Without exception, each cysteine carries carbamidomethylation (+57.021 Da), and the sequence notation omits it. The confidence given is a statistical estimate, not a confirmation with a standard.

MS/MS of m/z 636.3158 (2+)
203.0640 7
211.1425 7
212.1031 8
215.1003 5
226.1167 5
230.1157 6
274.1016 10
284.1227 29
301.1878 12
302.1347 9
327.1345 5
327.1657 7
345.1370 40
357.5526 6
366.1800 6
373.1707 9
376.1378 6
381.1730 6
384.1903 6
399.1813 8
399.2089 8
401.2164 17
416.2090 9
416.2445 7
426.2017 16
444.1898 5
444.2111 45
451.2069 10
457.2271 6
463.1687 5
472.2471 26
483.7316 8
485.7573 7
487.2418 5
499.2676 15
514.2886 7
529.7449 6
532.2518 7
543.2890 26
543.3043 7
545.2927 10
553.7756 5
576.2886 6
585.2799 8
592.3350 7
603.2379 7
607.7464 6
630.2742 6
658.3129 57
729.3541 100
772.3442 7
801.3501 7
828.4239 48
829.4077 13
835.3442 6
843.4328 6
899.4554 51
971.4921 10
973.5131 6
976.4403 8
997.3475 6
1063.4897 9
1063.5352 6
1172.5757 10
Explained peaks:
212.10: int(SAA-18)
215.10: b_2
230.12: int(SAA)
274.10: int(DSA)
284.12: b_3-18
302.13: b_3
373.17: b_4
384.19: y_3-17
401.22: y_3
426.20: b_5-18
444.21: b_5
472.25: y_4
485.76: y_10^2
543.29: y_5
658.31: y_6
729.35: b_8
828.42: y_8
899.46: y_9
1172.58: y_12
Peptide: VDSAAVADAAPER [99%]
Mods: none
Precursor error: +1.3 ppm
Protein: DctA-YdbH superfamily protein (CCNA_03665, A0A0H3CCS4)
Position in protein: 679-691
Neutral mass: 1270.617 Da

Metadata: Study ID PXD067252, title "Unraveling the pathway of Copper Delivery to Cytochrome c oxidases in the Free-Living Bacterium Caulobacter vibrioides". Organism of origin: Caulobacter vibrioides NA1000. Conditions of this sample: strain: NA1000; material: whole cells. For digestion, trypsin was used. Acquisition instrument: timsTOF Pro.